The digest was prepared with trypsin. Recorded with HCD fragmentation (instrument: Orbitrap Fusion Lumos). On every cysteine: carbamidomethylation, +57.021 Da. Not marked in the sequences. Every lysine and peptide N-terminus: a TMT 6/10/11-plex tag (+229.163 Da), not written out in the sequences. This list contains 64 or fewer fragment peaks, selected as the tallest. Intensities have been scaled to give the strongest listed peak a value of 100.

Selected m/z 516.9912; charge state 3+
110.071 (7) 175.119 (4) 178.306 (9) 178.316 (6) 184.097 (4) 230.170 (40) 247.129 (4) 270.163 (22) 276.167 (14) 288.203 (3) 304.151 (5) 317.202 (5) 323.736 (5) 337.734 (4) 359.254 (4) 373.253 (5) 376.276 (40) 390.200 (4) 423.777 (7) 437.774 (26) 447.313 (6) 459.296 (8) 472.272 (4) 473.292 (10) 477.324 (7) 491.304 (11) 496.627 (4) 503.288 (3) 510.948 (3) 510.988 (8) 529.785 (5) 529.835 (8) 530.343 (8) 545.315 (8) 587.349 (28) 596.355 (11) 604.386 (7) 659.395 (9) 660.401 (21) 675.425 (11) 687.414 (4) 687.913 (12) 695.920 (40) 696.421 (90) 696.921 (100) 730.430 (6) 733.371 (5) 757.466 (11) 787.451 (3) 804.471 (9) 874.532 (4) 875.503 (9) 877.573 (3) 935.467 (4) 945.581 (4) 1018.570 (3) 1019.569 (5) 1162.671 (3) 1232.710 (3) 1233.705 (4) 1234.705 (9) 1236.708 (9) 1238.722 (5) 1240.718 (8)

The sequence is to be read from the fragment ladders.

The precursor, m/z 516.9912 with charge state 3+, has neutral mass 1547.952 Da.

y ions read from the C-terminal end; the starting point is water plus a proton (19.018):
y1 376.276: +357.258 = K(+229.16)
y2 491.304: +115.028 = D
y3 604.386: +113.082 = L/I
y4 675.425: +71.039 = A
y5 804.471: +129.046 = E
y6 875.503: +71.032 = A
What remains between the final y ion and the whole peptide (MH+)? 673.46 = perhaps K(+229.16) + S, after taking off the terminal +229.16 (order unknown)

b series from the N-terminal end, starting value H+ (1.007):
b1 317.202: +316.195 = S with the terminal +229.16
b? 945.581: +628.379 = an unresolved gap
Gap from the last b ion to MH+ - H2O: 585.37 = an unresolved gap

b 317.202 plus y 875.503 differs from the neutral mass plus two protons by 357.26 = K(+229.16)

Answer: the peptide is SKAEALDK, with calculated mass 1547.949 Da. Note that the steps do not separate L from I.

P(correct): 0.99
Explained peaks:
whole tag 230.170
y1 376.276
b7^2 587.349
b4^2 437.774
y4 675.425
y2 491.304
b5^2 473.292
y6 875.503
y5 804.471
parent-18^3 510.988
b6^2 529.835
y3 604.386
b1 317.202
b3^2 373.253
b2^2 337.734
b5 945.581